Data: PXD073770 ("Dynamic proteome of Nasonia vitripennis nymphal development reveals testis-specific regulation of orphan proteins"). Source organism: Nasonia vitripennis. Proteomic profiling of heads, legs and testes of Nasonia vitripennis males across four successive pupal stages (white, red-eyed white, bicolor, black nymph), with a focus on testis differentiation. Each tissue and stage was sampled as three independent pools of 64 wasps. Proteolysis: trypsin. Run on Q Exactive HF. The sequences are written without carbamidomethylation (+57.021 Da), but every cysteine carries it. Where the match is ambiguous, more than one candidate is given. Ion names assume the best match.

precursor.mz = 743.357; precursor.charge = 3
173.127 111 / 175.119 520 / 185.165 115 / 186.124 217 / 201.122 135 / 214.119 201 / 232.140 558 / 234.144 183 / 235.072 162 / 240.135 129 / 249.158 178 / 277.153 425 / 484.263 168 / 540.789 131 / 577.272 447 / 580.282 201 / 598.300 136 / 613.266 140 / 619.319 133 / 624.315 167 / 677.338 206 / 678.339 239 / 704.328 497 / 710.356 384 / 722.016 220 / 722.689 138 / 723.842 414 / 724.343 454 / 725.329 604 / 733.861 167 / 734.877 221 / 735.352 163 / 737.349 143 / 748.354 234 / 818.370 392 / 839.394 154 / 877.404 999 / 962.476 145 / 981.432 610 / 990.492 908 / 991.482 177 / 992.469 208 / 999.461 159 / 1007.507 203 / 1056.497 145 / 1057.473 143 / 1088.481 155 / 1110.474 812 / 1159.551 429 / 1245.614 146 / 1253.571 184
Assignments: y_1 = 175.119, y_2 = 232.140, y_7 = 704.328, y_8 = 818.370, y_9 = 981.432, y_10 = 1110.474, b_5 = 619.319, b_6 = 748.354, b_7 = 877.404, b_8 = 990.492, b_10(2+) = 624.315, precursor-H2O(3+) = 737.349, TV-CO internal = 173.127, TV internal = 201.122
Assignment: RDFTVEELKEYNGTQADGR (99%)
Modified residues: none; Chemical formula: C94H146N28O35; Explained intensity: 43%; Bonds covered: 10 of 18; Protein match: Cytochrome b5 heme-binding domain-containing protein (A0A7M7Q521); Stretches of unproven order: R1-V5, G13-D17